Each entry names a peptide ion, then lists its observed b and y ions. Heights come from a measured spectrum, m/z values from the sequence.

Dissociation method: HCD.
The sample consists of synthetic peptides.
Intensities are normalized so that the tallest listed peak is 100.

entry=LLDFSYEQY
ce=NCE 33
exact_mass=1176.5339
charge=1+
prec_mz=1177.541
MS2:
996.467   2 b8, 868.409   5 b7, 739.366   5 b6, 689.278   1 y5, 602.246   3 y4
576.303   12 b5, 489.271   8 b4, 439.182   6 y3, 342.202   100 b3, 310.140   30 y2
227.175   30 b2, 182.081   15 y1
$$$$

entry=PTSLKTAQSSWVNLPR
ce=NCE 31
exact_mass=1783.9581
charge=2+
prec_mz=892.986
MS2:
1586.865   2 y14, 1386.749   31 y12, 1258.654   100 y11, 1187.605   2 b11, 1157.606   55 y10
1086.569   39 y9, 958.510   39 y8, 914.494   5 b9, 871.478   19 y7, 844.460   16 y15(2+)
827.462   15 b8, 793.936   29 y14(2+), 784.446   10 y6, 750.420   9 y13(2+), 699.404   10 b7
693.878   24 y12(2+), 628.366   12 b6, 598.367   9 y5, 527.319   25 b5, 499.299   12 y4
399.224   17 b4, 385.256   5 y3, 286.140   20 b3, 272.172   21 y2, 199.108   5 b2
175.119   6 y1
$$$$

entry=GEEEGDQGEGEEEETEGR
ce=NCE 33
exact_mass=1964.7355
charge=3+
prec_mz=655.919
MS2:
1035.422   43 y9, 978.401   12 y8, 849.358   71 y7, 720.316   77 y6, 591.273   60 y5
462.231   77 y4, 361.183   19 y3, 316.114   36 b3, 232.140   53 y2, 187.071   100 b2
175.119   16 y1
$$$$

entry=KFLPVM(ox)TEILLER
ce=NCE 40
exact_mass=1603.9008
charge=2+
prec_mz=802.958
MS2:
1329.745   4 y11, 1216.661   24 y10, 1119.608   10 y9, 1020.539   17 y8, 873.504   60 y7
772.456   38 y6, 665.376   3 y11(2+), 643.414   48 y5, 608.834   13 y10(2+), 585.376   8 b5
530.330   28 y4, 417.246   19 y3, 389.255   56 b3, 304.162   15 y2, 276.171   28 b2
175.119   100 y1
$$$$

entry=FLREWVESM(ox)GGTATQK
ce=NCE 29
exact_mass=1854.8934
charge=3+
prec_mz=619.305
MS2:
1047.526   13 b8, 1025.457   15 y10, 960.494   52 b7, 896.414   32 y9, 831.451   53 b6
809.382   14 y8, 798.378   15 y14(2+), 732.383   52 b5, 662.347   100 y7, 626.295   3 b10(2+)
605.325   25 y6, 548.304   12 y5, 546.303   11 b4, 524.267   7 b8(2+), 480.751   7 b7(2+)
448.711   13 y9(2+), 447.256   11 y4, 417.261   6 b3, 416.229   6 b6(2+), 405.195   11 y8(2+)
376.219   14 y3, 366.695   11 b5(2+), 275.171   9 y2, 261.160   5 b2, 147.113   28 y1
$$$$

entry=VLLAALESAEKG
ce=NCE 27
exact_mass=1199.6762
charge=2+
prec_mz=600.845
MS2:
1101.615   9 y11, 997.556   2 b10, 988.531   92 y10, 875.447   70 y9, 868.514   1 b9
804.410   55 y8, 797.477   1 b8, 733.373   31 y7, 710.445   2 b7, 620.289   22 y6
581.402   4 b6, 563.329   1 b11(2+), 551.311   2 y11(2+), 494.769   15 y10(2+), 491.246   15 y5
468.318   10 b5, 438.227   1 y9(2+), 404.214   5 y4, 402.709   2 y8(2+), 397.281   13 b4
333.177   4 y3, 326.244   32 b3, 213.160   100 b2, 204.134   10 y2
$$$$

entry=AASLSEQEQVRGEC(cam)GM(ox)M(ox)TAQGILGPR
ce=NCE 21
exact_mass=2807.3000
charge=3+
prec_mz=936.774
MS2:
1385.666   15 b13, 1333.620   8 y24(2+), 1290.104   10 y23(2+), 1269.075   7 b24(2+), 1263.618   8 y12
1240.564   16 b23(2+), 1233.562   82 y22(2+), 1199.601   19 b11, 1190.046   40 y21(2+), 1184.022   16 b22(2+)
1125.525   46 y20(2+), 1098.970   12 b20(2+), 1061.495   46 y19(2+), 1059.562   15 y10, 1043.500   19 b10
1034.940   7 b19(2+), 999.422   7 b18(2+), 996.974   28 y18(2+), 948.898   12 b17(2+), 944.432   14 b9
932.945   36 y17(2+), 912.526   16 y9, 883.411   100 y16(2+), 875.380   16 b16(2+), 816.373   15 b8
811.478   17 y8, 805.360   26 y15(2+), 776.849   5 y14(2+), 740.441   23 y7, 712.328   32 y13(2+)
693.336   5 b13(2+), 687.331   8 b7, 632.313   6 y12(2+), 612.383   25 y6, 559.272   8 b6
530.284   6 y10(2+), 442.277   25 y4, 430.230   13 b5, 343.198   14 b4, 329.193   52 y3
272.172   13 y2, 230.114   25 b3
$$$$

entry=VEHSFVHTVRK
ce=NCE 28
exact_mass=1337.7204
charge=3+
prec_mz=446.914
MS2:
973.558   9 y8, 886.526   6 y7, 699.346   10 b6, 640.389   12 y5, 620.333   42 y10(2+)
600.278   11 b5, 555.812   100 y9(2+), 503.330   32 y4, 487.283   36 y8(2+), 443.767   4 y7(2+)
418.706   10 b7(2+), 402.282   6 y3, 366.177   10 b3, 320.698   11 y5(2+), 229.118   24 b2
147.113   14 y1
$$$$

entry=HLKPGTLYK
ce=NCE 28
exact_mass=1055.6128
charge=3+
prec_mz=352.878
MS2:
747.451   19 b7, 678.382   60 y6, 634.367   8 b6, 581.329   36 y5, 533.319   9 b5
524.308   16 y4, 460.284   3 y8(2+), 455.761   20 b8(2+), 423.260   24 y3, 403.742   7 y7(2+)
379.245   17 b3, 374.229   28 b7(2+), 339.695   30 y6(2+), 317.687   12 b6(2+), 310.176   53 y2
267.163   5 b5(2+), 251.150   100 b2, 238.653   8 b4(2+), 147.113   64 y1
$$$$

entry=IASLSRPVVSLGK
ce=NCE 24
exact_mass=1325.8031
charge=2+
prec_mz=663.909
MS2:
1213.726   5 y12, 1180.705   40 b12, 1142.689   20 y11, 1123.683   76 b11, 1055.657   4 y10
1010.599   32 b10, 942.573   14 y9, 923.567   58 b9, 855.541   4 y8, 824.499   16 b8
699.440   22 y7, 628.378   28 b6, 607.367   38 y12(2+), 590.856   10 b12(2+), 571.848   66 y11(2+)
528.332   7 y10(2+), 505.803   11 b10(2+), 503.319   13 y5, 404.250   52 y4, 385.245   2 b4
317.218   35 y3, 272.160   10 b3, 204.134   100 y2, 185.128   43 b2, 147.113   71 y1
$$$$

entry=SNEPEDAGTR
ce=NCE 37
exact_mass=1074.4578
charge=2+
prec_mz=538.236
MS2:
745.348   100 y7, 648.295   15 y6, 519.252   14 y5, 404.225   37 y4, 373.177   12 y7(2+)
202.082   52 b2, 175.119   14 y1
$$$$

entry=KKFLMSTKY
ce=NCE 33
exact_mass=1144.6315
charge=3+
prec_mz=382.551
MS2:
836.470   1 b7, 648.390   1 b5, 629.296   5 y5, 517.350   4 b4, 498.256   22 y4
411.224   7 y3, 404.266   3 b3, 310.176   28 y2, 257.197   4 b2, 249.632   1 y4(2+)
206.116   1 y3(2+), 182.081   7 y1, 129.102   100 b2(2+)
$$$$

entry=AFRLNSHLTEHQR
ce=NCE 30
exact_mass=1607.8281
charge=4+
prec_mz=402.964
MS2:
920.470   1 y7, 826.432   11 b7, 783.411   38 y6, 689.373   28 b6, 670.327   100 y5
617.818   6 y10(2+), 602.341   32 b5, 585.307   17 b10(2+), 569.279   41 y4, 561.276   3 y9(2+)
520.785   15 b9(2+), 513.271   56 y12(3+), 504.254   8 y8(2+), 488.298   10 b4, 478.913   2 b12(3+)
470.262   14 b8(2+), 464.248   13 y11(3+), 460.738   22 y7(2+), 440.236   58 y3, 436.227   4 b11(3+)
413.720   35 b7(2+), 392.209   44 y6(2+), 375.214   23 b3, 345.190   2 b6(2+), 336.505   10 y8(3+)
335.667   32 y5(2+), 307.495   24 y7(3+), 303.178   89 y2, 301.674   2 b5(2+), 285.143   5 y4(2+)
220.622   36 y3(2+), 219.113   6 b2, 188.111   3 b3(2+), 175.119   38 y1
$$$$

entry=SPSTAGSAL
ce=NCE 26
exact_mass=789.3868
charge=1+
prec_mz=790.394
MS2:
703.362   11 y8, 659.299   100 b8, 606.309   10 y7, 588.262   61 b7, 519.277   19 y6
501.230   39 b6, 444.209   71 b5, 418.230   15 y5, 373.172   27 b4, 347.193   5 y4
272.124   6 b3, 185.092   14 b2
$$$$